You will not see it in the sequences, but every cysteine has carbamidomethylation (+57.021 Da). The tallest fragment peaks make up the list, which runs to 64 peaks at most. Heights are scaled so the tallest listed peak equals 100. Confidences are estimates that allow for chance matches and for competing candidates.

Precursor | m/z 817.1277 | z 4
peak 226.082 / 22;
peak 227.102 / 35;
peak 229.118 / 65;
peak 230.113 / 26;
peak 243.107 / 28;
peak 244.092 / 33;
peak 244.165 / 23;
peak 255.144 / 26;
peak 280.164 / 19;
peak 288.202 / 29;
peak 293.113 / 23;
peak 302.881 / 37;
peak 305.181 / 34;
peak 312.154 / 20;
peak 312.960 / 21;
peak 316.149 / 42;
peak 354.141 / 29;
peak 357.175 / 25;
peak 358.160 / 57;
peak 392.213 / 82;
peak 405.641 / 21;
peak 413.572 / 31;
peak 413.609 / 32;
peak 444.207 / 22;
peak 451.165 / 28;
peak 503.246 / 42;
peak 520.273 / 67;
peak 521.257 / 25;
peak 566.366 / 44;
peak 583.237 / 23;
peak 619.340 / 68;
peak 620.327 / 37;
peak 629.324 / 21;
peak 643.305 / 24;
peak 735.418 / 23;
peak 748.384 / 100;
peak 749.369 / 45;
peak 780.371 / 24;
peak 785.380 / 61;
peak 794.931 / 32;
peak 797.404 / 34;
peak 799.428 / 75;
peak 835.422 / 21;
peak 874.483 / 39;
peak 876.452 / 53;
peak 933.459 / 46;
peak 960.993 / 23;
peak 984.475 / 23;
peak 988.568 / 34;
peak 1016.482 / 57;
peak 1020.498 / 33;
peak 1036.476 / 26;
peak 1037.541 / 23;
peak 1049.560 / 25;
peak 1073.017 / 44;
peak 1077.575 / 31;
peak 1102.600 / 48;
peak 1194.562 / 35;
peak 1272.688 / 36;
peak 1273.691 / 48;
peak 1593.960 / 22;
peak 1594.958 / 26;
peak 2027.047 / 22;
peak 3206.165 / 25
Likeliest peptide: DIENQYETQITQ[Deamidated]IEHEVSSSGQEVQSSAK [0.90]
Modified residues: deamidation on Q12
Elemental formula: C135H213N37O57
Mass error: -2.7 ppm
Backbone bonds with an ion: 14 of 28
Organism: Homo sapiens
Measured neutral mass: 3264.482 Da
Stretches of unproven order: D1-I2, N4-Q9, T11-E14, H15-V17, S27-K29
Fragment ions: 305.18: y3, 392.21: y4, 520.27: y5, 619.34: y6, 748.38: y7, 876.45: y8, 933.46: y9, 1020.50: y10, 1194.56: y12, 780.37: y15++, 1016.48: y19++, 1073.02: y20++, 229.12: b2, 358.16: b3, 1036.48: b17++, 503.25: y5-NH3, 583.24: b5-NH3, 316.15: internal EVS, 357.18: internal IEN, 444.21: internal EVQS

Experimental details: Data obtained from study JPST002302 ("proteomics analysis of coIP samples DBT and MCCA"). The analysed material came from Mus musculus. Experimental condition: genotype: wild type; treatment: anti-MCCA antibody pull-down. Proteins were proteolysed with trypsin. Fragmentation: HCD; instrument: Q Exactive.